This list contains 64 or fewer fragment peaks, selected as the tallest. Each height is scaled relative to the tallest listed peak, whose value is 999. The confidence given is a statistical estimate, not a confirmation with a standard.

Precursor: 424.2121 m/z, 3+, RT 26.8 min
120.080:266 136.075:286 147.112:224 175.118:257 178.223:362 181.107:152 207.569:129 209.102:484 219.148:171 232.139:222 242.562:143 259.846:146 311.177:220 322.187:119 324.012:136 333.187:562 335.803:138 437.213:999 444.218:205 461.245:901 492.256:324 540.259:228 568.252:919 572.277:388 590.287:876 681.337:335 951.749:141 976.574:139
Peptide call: HALDMLEQTGR
Posterior probability: 99%
Runners-up: nothing close
Molecular formula: C52H87N17O18S | Monoisotopic mass: 1269.6136 Da | Mass error: +0.7 ppm | Organism: Mycolicibacterium smegmatis | Measured neutral mass: 1269.614 Da
Assigned peaks: 437.213 = b(4); 568.252 = b(5); 461.245 = y(4); 590.287 = y(5); 333.187 = y(3); 209.102 = b(2); 572.277 = y(5)-H2O; 681.337 = b(6); 175.118 = y(1); 540.259 = a(5); 232.139 = y(2); 444.218 = y(4)-NH3; 181.107 = a(2); 322.187 = b(3)

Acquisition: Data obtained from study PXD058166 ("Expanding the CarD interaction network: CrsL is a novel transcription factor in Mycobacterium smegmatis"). Source organism: Mycolicibacterium smegmatis. Conditions of this sample: material: cells; genotype: wild type (untagged); time: stationary phase (24 h); medium: Middlebrook 7H9 with 0.2% glycerol and 0.05% Tween 80; extract: anti-FLAG immunoprecipitation eluate. The enzyme used for digestion was trypsin. Instrument: Orbitrap Fusion Lumos (fragmentation by HCD).